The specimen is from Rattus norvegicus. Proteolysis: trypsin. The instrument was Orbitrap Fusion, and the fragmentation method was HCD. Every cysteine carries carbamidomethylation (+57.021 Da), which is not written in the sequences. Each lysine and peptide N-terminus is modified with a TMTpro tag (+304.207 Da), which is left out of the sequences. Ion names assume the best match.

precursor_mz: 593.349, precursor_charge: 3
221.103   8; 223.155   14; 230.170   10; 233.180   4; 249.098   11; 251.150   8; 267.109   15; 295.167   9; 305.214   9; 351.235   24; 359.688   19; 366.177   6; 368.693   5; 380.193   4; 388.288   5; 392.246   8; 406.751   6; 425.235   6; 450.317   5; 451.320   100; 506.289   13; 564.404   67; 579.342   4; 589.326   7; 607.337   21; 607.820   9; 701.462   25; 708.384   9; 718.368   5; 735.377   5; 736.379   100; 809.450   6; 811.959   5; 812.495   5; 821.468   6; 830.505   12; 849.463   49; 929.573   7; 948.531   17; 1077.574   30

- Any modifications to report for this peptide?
  No.

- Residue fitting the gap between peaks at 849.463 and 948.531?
  The gap comes to 99.068. The residue that fits is valine (V), residue mass 99.068.

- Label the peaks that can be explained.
  451.320 → y1 +K
564.404 → y2 +I
701.462 → y3 +H
351.235 → y3^2+
830.505 → y4 +E
929.573 → y5 +V
392.246 → b1 +S
506.289 → b2 +N
607.337 → b3 +T
736.379 → b4 +E
849.463 → b5 +I
948.531 → b6 +V
1077.574 → b7 +E
607.820 → b8^2+ +H
812.495 → y4-18
406.751 → y4-18^2+
589.326 → b3-18
718.368 → b4-18
579.342 → a3
708.384 → a4
821.468 → a5
223.155 → HI-28 internal
249.098 → EH-18 internal
251.150 → HI internal
267.109 → EH internal
366.177 → VEH internal
380.193 → EHI internal
305.214 → cleaved tag

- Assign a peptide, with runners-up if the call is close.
  1. SNTEIVEHIK (99%)

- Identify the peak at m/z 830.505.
  m/z: 830.505 | Ion: y4 | Description: the last 4 residues (EHIK), charge 1+